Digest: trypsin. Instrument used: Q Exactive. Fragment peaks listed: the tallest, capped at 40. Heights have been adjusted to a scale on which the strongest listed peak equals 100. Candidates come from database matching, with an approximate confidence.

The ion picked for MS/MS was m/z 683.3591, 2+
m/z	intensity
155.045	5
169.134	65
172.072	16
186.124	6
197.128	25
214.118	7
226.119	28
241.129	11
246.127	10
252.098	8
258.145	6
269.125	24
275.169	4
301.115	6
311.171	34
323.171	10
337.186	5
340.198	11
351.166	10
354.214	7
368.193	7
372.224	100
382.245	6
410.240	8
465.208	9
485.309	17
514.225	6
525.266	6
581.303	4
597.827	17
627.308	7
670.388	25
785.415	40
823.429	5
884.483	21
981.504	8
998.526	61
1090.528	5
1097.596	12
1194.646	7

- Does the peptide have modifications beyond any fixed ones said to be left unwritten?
  No modification to report.

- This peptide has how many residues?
  13 residues long.

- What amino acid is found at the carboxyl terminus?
  Lysine, K.

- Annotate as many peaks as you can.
  * 155.045 = b2-NH3
* 169.134 = internal PV-CO
* 172.072 = b2
* 186.124 = internal VN-CO
* 197.128 = internal PV
* 214.118 = internal VN
* 226.119 = internal PQ
* 241.129 = a3
* 252.098 = b3-NH3
* 258.145 = y2-NH3
* 269.125 = b3
* 275.169 = y2
* 301.115 = internal DGQ
* 311.171 = internal NPV
* 340.198 = a4
* 351.166 = b4-NH3
* 354.214 = y3-H2O
* 368.193 = b4
* 372.224 = y3
* 410.240 = internal PVNV
* 465.208 = b5-NH3
* 485.309 = y4
* 525.266 = internal PVNVD
* 581.303 = b6
* 597.827 = y11++
* 670.388 = y6
* 785.415 = y7
* 884.483 = y8
* 981.504 = y9-NH3
* 998.526 = y9
* 1097.596 = y10
* 1194.646 = y11

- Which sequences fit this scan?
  {"GNPVNVDGQLPQK": "99%"}

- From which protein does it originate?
  Thiol peroxidase (tpx, P57668), residues 8 to 20.

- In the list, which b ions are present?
  b2, b3, b4 and b6.

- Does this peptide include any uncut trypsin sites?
  No missed sites.

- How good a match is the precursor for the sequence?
  The calculated m/z equals 683.3597; accordingly, the error equals -0.9 ppm.